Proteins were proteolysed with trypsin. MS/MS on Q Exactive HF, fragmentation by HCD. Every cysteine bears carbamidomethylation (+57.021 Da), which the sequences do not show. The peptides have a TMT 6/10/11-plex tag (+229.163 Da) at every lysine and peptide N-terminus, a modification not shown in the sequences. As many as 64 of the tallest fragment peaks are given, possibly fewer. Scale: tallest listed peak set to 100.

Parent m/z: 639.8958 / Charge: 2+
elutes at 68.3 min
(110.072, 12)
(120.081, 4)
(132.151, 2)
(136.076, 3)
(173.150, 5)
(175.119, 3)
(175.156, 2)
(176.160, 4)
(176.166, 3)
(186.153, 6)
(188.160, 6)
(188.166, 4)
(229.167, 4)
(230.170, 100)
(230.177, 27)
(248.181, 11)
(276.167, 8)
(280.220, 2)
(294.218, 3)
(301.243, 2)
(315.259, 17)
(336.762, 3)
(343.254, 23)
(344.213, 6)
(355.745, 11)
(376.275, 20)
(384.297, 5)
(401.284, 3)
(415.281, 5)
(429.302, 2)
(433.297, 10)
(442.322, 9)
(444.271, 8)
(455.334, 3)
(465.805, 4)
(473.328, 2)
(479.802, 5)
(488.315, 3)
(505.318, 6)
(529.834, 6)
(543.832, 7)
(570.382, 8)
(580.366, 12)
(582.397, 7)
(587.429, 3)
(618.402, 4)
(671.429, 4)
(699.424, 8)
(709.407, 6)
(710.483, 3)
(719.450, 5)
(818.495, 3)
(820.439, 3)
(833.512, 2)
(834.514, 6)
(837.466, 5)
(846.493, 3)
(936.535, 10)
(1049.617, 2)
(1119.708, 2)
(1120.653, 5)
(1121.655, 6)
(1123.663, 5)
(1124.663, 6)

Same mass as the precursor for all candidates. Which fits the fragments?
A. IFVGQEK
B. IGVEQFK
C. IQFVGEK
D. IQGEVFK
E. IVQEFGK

The answer is E, IVQEFGK. Matched ions (b and y): 4 for A, 3 for B, 4 for C, 3 for D and 11 for E.

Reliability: 99%
Peak labels:
ion	m/z
cleaved tag	230.170
b1	343.254
y1	376.275
a1	315.259
y3	580.366
y2	433.297
y6	936.535
b2	442.322
b4	699.424
b3	570.382
y4	709.407
y5	837.466
imm. F	120.081
a4	671.429
y5-NH3	820.439
b5	846.493
a5	818.495